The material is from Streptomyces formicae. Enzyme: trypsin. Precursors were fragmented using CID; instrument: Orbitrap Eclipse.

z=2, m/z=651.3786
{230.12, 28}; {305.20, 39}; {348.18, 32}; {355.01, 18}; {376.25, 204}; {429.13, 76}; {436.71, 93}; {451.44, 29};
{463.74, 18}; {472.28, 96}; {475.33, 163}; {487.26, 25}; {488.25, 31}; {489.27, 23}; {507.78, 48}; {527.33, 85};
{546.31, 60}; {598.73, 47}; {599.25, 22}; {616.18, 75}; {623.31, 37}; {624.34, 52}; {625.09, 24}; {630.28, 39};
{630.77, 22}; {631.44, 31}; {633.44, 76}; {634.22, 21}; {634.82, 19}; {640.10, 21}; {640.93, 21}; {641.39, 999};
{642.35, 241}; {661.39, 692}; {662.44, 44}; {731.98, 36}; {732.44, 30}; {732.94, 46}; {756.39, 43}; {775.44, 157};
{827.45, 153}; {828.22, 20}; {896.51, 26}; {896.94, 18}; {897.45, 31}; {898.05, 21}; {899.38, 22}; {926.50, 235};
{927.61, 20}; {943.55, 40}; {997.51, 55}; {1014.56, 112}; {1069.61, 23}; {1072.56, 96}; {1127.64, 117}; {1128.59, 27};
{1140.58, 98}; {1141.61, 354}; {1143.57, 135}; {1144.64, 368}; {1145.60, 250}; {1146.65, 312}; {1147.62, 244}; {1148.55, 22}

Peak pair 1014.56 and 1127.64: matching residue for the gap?
The residue matching the gap of 113.08 is leucine or isoleucine (L/I), residue mass 113.08.

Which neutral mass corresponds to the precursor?
1300.743 Da, from (m/z − 1.00728) × 2.

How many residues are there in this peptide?
10 residues in total.

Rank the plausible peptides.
{"(+304.21)-AVADNPAAIR": "high, 99%"}

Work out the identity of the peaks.
* 376.25 = b1
* 475.33 = b2
* 527.33 = y5
* 624.34 = y6-NH3
* 641.39 = y6
* 642.35 = precursor-H2O^2
* 661.39 = b4
* 756.39 = y7
* 775.44 = b5
* 827.45 = y8
* 926.50 = y9
* 943.55 = b7
* 997.51 = b8-NH3
* 1014.56 = b8
* 1127.64 = b9

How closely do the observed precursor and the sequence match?
The deviation from the calculated m/z of 651.3785 is +0.2 ppm.

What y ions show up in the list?
y5, y6, y7, y8 and y9.